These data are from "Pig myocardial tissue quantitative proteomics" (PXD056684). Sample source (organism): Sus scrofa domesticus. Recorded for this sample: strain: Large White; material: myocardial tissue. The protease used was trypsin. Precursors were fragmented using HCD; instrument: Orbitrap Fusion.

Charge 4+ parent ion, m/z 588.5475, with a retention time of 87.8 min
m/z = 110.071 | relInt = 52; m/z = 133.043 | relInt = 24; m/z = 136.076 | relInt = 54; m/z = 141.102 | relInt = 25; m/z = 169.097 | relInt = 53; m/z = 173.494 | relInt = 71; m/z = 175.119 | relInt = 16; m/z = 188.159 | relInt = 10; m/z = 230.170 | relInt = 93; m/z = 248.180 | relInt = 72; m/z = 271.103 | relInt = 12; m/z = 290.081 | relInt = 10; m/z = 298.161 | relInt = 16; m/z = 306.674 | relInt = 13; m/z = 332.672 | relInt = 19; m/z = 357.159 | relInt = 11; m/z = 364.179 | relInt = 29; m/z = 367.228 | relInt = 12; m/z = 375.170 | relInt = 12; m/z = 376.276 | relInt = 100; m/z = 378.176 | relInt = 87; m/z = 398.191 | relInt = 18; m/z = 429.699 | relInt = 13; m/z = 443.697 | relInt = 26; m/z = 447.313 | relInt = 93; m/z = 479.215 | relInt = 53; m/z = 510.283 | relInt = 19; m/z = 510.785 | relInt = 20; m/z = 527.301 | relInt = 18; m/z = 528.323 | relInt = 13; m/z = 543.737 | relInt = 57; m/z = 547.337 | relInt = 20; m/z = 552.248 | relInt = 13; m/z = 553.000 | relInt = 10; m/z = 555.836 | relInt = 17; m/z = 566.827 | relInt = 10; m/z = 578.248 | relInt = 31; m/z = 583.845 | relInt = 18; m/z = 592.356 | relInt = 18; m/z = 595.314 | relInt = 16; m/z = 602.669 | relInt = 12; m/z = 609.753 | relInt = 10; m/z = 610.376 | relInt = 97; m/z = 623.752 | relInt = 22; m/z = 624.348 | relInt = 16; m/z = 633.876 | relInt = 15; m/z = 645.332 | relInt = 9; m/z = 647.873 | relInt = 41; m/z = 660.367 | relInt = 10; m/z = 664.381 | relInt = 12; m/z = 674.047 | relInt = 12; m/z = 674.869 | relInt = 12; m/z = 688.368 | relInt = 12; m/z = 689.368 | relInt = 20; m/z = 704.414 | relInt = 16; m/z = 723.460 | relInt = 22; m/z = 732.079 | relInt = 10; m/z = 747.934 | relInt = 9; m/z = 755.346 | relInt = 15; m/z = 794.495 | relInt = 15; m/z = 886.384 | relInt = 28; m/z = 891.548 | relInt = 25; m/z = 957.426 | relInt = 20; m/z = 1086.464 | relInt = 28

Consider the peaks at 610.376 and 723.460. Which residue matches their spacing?
A difference of 113.084 is observed; it matches leucine or isoleucine (L/I), residue mass 113.084.

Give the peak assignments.
imm H (110.071), imm C(cam) (133.043), imm Y (136.076), internal-PA-CO (141.102), internal-PA (169.097), whole tag (230.170), internal-EC(+57.02) (290.081), b3²⁺ (298.161), internal-C(+57.02)LT-H2O (357.159), b1 (367.228), internal-C(+57.02)LT (375.170), y1 (376.276), b4²⁺ (378.176), b5²⁺ (443.697), y2 (447.313), b6²⁺ (479.215), b7²⁺ (543.737), b3 (595.314), y3 (610.376), b8²⁺ (623.752), y9-H2O²⁺ (624.348), y10-NH3²⁺ (689.368), y4 (723.460), b4 (755.346), y5 (794.495), b5 (886.384), y6 (891.548), b6 (957.426), b7 (1086.464)

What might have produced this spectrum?
(+229.16)-HNNC(+57.02)MAEC(+57.02)LTPAIYAK(+229.16) (near certain)

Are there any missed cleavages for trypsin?
There are none.

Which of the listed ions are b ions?
b1, b3, b4, b5, b6, b7 and b8.

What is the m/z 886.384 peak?
m/z 886.384 = b5; the first 5 residues (HNNCM), charge 1+.

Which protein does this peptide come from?
Creatine kinase S-type, mitochondrial (CKMT2, A0A8D0TDG9), residues 136 to 151 (not unique: other genes encoding it, 1).